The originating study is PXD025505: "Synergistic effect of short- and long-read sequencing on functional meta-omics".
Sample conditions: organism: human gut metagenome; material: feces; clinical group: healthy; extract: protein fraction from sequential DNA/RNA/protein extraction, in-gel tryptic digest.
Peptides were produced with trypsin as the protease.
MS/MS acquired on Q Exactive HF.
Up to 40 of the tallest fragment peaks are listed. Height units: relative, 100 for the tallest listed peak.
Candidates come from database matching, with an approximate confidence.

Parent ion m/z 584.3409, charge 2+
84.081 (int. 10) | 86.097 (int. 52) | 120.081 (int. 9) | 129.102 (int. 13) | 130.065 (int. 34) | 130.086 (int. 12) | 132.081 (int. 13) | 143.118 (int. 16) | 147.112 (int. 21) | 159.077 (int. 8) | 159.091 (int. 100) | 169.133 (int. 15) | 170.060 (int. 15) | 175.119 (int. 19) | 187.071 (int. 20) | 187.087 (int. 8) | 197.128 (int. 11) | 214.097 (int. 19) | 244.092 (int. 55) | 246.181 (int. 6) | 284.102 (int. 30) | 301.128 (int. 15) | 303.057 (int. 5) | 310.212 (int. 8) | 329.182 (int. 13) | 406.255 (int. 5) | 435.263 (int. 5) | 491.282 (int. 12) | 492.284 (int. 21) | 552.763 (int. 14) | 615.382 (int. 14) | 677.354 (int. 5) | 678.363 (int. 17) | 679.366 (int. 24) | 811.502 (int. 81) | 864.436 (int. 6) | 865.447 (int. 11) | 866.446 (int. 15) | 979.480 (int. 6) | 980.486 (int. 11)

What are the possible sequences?
* DAGIPVIIVDR (99%)

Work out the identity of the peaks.
175.12 is y1; 615.38 is y5; 811.50 is y7; 406.26 is y7^2+; 187.07 is b2; 244.09 is b3; 159.08 is a2; 310.21 is internal IPV; 86.10 is imm(L/I)

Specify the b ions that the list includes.
b2 and b3.

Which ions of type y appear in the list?
y1, y5 and y7.

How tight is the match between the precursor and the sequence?
Using the theoretical m/z of 584.3402, one obtains an error of +1.1 ppm.

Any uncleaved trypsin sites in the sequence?
Missed sites: 0.